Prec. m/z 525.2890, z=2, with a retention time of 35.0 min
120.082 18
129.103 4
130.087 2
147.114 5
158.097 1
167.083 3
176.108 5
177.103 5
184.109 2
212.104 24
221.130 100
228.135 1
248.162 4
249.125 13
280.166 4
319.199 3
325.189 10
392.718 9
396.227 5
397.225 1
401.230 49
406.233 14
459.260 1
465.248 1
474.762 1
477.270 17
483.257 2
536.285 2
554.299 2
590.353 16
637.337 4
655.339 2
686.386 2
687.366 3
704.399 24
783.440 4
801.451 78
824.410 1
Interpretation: TFPNIASATK
Confidence in the match: 0.99
Runners-up: nothing close
Formula: C47H76N12O15
Calculated mass: 1048.5553 Da
Precursor mass error: +7.7 ppm
Bonds covered: 9 of 9
Protein match: Heme oxygenase 1 (HMOX1, P09601)
Taxon: Homo sapiens
Residues whose order the peaks leave open: none
Fragment assignments:
147.114 → y1
248.162 → y2
319.199 → y3
406.233 → y4
477.270 → y5
590.353 → y6
704.399 → y7
801.451 → y8
401.230 → y8(2+)
474.762 → y9(2+)
249.125 → b2
129.103 → y1-H2O
130.087 → y1-NH3
459.260 → y5-H2O
686.386 → y7-H2O
687.366 → y7-NH3
783.440 → y8-H2O
392.718 → y8-NH3(2+)
221.130 → a2
184.109 → int(PN-CO)
212.104 → int(PN)
228.135 → int(NI)
325.189 → int(PNI)
396.227 → int(PNIA)
483.257 → int(PNIAS)
554.299 → int(PNIASA)
120.082 → imm. F

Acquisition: The sample was taken from Homo sapiens. The data were collected using HCD fragmentation.